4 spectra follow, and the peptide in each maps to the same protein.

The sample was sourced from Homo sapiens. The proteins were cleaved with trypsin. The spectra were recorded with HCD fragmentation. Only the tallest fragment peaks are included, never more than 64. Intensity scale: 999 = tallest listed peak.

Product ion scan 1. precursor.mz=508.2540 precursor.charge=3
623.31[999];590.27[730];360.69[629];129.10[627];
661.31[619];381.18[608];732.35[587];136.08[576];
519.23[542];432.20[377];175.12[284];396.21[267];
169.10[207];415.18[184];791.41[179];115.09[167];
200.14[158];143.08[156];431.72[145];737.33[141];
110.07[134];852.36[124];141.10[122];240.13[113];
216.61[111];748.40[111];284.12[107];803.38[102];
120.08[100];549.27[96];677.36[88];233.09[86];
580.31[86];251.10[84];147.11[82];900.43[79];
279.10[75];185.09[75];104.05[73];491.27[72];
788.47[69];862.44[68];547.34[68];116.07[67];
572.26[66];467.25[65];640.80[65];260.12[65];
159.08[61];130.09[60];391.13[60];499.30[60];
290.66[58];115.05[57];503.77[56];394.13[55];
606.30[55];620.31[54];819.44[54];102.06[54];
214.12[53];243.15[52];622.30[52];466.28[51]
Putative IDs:
1. [+43.0058]-AKPPADPAAAASPC[+57.0215]R	99%
Fragment ions: 175.12 (y1), 432.20 (y3), 216.61 (y3++), 519.23 (y4), 260.12 (y4++), 590.27 (y5), 661.31 (y6), 732.35 (y7), 803.38 (y8), 900.43 (y9), 640.80 (y13++), 115.05 (b1), 243.15 (b2), 623.31 (b6), 360.69 (b7++), 791.41 (b8), 396.21 (b8++), 862.44 (b9), 431.72 (b9++), 467.25 (b10++), 415.18 (y3-NH3), 572.26 (y5-H2O), 491.27 (b5-NH3), 115.09 (internal AA-CO), 141.10 (internal PA-CO), 143.08 (internal AA), 159.08 (internal AS), 169.10 (internal PA), 185.09 (internal SP), 214.12 (internal AAA), 240.13 (internal PAA), 284.12 (internal PAD), 381.18 (internal PPAD), 549.27 (internal PPADPA)

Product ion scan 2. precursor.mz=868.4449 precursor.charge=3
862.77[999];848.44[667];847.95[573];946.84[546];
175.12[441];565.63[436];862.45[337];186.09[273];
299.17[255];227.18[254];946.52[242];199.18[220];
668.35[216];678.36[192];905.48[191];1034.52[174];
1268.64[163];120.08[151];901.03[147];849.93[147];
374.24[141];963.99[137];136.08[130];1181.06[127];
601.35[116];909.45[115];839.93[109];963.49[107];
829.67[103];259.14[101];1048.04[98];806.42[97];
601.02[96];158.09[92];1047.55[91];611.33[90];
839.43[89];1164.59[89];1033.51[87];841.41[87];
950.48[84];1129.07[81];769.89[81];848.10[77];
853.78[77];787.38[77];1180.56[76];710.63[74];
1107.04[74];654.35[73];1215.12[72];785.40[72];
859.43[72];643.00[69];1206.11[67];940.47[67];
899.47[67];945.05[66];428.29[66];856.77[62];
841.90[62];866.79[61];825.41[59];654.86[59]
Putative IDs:
1. LLFFWSDRRNPHEVQPAYATR	99%
Fragment ions: 175.12 (y1), 678.36 (y6), 806.42 (y7), 905.48 (y8), 1034.52 (y9), 1268.64 (y11), 769.89 (y13++), 847.95 (y14++), 227.18 (b2), 374.24 (b3), 909.45 (b7), 611.33 (b9++), 668.35 (b10++), 785.40 (b12++), 849.93 (b13++), 899.47 (b14++), 963.49 (b15++), 1047.55 (b17++), 1129.07 (b18++), 1164.59 (b19++), 1215.12 (b20++), 158.09 (y1-NH3), 259.14 (y2-NH3), 839.43 (y14-NH3++), 940.47 (y16-NH3++), 1033.51 (y17-NH3++), 1107.04 (y18-NH3++), 1180.56 (y19-NH3++), 841.41 (b13-NH3++), 1206.11 (b20-H2O++), 199.18 (a2), 862.45 (precursor-H2O+++), 862.77 (precursor-NH3+++), 120.08 (imm F), 136.08 (imm Y), 839.93 (y14-NH3++ 13C), 848.44 (y14++ 13C), 963.99 (b15++ 13C), 1181.06 (y19-NH3++ 13C)

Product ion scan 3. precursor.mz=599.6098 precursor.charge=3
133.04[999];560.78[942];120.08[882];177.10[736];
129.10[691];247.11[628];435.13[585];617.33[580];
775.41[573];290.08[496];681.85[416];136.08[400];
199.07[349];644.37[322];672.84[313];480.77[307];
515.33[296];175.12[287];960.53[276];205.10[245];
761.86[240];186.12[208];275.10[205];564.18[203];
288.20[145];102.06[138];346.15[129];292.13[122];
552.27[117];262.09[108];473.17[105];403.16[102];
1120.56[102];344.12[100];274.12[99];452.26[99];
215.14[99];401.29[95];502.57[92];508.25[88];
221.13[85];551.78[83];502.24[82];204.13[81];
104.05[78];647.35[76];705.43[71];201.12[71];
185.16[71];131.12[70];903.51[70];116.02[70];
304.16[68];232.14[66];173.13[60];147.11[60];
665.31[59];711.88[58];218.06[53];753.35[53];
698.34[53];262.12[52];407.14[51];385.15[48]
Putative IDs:
1. [-17.0265]-QYC[+57.0215]ELC[+57.0215]GKMENLLR	99%
Fragment ions: 175.12 (y1), 288.20 (y2), 401.29 (y3), 515.33 (y4), 644.37 (y5), 775.41 (y6), 903.51 (y7), 452.26 (y7++), 960.53 (y8), 480.77 (y8++), 1120.56 (y9), 560.78 (y9++), 617.33 (y10++), 681.85 (y11++), 761.86 (y12++), 508.25 (y12+++), 275.10 (b2), 435.13 (b3), 564.18 (b4), 551.78 (y9-H2O++), 552.27 (y9-NH3++), 672.84 (y11-H2O++), 753.35 (y12-NH3++), 247.11 (a2), 407.14 (a3), 186.12 (internal GK), 218.06 (internal C[+57.0215]G), 262.09 (internal C[+57.0215]E-CO), 274.12 (internal LC[+57.0215]), 290.08 (internal C[+57.0215]E), 346.15 (internal C[+57.0215]GK), 385.15 (internal C[+57.0215]EL-H2O), 403.16 (internal C[+57.0215]EL), 102.06 (imm E), 104.05 (imm M), 133.04 (imm C(cam)), 136.08 (imm Y)

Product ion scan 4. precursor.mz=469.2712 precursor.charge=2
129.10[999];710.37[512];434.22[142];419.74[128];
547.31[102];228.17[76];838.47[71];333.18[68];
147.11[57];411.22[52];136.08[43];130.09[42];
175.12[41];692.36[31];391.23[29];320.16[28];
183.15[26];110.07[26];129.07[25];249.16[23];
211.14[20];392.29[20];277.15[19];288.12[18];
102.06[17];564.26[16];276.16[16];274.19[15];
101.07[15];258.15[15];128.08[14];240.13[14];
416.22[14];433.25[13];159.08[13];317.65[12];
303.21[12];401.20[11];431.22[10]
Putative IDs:
1. VKYLTGEK	99%
Fragment ions: 147.11 (y1), 276.16 (y2), 333.18 (y3), 434.22 (y4), 547.31 (y5), 710.37 (y6), 838.47 (y7), 419.74 (y7++), 228.17 (b2), 391.23 (b3), 129.10 (y1-H2O), 130.09 (y1-NH3), 258.15 (y2-H2O), 416.22 (y4-H2O), 692.36 (y6-H2O), 411.22 (y7-NH3++), 211.14 (b2-NH3), 159.08 (internal TG), 249.16 (internal YL-CO), 277.15 (internal YL), 288.12 (internal TGE), 401.20 (internal LTGE), 102.06 (imm E), 136.08 (imm Y)

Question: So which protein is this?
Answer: Egl nine homolog 1 (EGLN1, Q9GZT9).

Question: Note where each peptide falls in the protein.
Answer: QYCELCGKMENLLR (19-32), AKPPADPAAAASPCR (114-128), LLFFWSDRRNPHEVQPAYATR (363-383), VKYLTGEK (401-408).

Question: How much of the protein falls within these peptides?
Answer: The peptides include 58 of the 426 residues of the protein (14%).